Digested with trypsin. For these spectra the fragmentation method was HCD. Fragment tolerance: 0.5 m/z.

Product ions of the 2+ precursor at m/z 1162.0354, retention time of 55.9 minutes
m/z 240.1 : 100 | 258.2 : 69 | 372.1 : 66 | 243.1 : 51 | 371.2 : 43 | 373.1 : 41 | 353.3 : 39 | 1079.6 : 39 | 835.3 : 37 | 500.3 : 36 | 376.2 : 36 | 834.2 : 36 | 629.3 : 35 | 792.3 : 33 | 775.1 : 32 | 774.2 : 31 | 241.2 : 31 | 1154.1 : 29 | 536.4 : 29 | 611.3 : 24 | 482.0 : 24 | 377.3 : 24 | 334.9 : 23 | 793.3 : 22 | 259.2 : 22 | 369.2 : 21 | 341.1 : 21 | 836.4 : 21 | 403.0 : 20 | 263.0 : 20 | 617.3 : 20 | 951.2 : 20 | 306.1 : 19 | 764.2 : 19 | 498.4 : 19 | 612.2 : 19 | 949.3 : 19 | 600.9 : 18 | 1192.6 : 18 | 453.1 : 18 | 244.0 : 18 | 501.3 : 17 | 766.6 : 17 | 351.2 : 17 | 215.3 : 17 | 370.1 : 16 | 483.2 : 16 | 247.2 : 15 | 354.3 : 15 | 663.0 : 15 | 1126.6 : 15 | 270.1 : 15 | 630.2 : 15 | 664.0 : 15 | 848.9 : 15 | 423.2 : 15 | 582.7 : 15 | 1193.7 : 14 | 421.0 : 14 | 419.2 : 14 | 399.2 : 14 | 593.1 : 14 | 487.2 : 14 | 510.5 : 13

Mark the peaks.
306.1 y2 +MR, 834.2 y6, 949.3 y7 +D, 258.2 b2 +EK, 371.2 b3 +L, 500.3 b4 +E, 629.3 b5 +E, 792.3 b6 +Y, 240.1 b2-H2O, 353.3 b3-H2O, 611.3 b5-H2O, 630.2 b5 13C

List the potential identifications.
EKLEEYPENIEDFSFFMR (almost certain)

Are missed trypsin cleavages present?
1, after K2.